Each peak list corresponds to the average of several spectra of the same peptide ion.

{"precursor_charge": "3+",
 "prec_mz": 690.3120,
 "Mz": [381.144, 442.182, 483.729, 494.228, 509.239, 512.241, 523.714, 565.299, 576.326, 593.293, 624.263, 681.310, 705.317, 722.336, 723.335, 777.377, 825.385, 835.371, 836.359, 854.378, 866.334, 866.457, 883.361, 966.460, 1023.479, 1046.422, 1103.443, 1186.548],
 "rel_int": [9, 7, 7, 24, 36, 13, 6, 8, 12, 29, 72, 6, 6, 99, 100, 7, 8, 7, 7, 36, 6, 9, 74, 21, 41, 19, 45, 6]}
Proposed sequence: HENLVEMLGYC(+57.02)VDGNYR (confidence 0.99)
Modified residues: carbamidomethylation on C11
Monoisotopic mass: 2067.9142 Da
Intensity explained: 88%
Bond coverage: 10 of 16
Stretches of unproven order: H1-N3, M7-L8, G14-R17
Annotated peaks: 509.24 is y4 | 624.26 is y5 +D | 723.34 is y6 +V | 883.36 is y7 +C(+57.02) | 442.18 is y7 2+ | 1046.42 is y8 +Y | 523.71 is y8 2+ | 1103.44 is y9 +G | 381.14 is b3 +HEN | 494.23 is b4 +L | 593.29 is b5 +V | 722.34 is b6 +E | 966.46 is b8 +ML | 483.73 is b8 2+ | 1023.48 is b9 +G | 512.24 is b9 2+ | 1186.55 is b10 +Y | 866.33 is y7-NH3 | 705.32 is b6-NH3 | 835.37 is b7-H2O | 565.30 is a5

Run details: The sample was obtained from Zea mays. These are CID spectra.